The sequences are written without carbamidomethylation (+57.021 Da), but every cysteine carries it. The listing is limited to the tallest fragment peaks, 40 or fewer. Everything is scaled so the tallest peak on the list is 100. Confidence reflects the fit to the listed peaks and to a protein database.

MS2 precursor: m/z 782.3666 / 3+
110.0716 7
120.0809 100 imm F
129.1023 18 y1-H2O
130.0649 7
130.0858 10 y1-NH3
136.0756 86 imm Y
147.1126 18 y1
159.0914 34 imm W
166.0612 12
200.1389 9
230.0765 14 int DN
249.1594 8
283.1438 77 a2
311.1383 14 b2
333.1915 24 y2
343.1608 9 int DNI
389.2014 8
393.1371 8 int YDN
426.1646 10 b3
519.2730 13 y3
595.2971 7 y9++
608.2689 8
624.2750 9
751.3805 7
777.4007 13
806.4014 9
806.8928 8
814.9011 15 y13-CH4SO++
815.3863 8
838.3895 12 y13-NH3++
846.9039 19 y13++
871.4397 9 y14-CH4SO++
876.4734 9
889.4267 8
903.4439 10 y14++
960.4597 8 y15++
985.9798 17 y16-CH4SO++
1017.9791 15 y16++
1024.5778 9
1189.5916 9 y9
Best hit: FYDNIQEM[Oxidation]VGSRPCIWWK (confidence 0.99)
Theoretical neutral mass: 2344.0769 Da; Mass error: +0.5 ppm; Cleavages seen: 8 of 17; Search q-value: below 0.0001; Protein's organism: Mus musculus; Order not shown by the fragments: F1-Y2, Q6-V9, G10-I15

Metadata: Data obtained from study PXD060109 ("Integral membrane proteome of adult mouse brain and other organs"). Species: Mus musculus. The sample: genotype: wild type; material: forebrain; extract: integral membrane fraction (carbonate-extracted); time: adult. The digest was prepared with trypsin.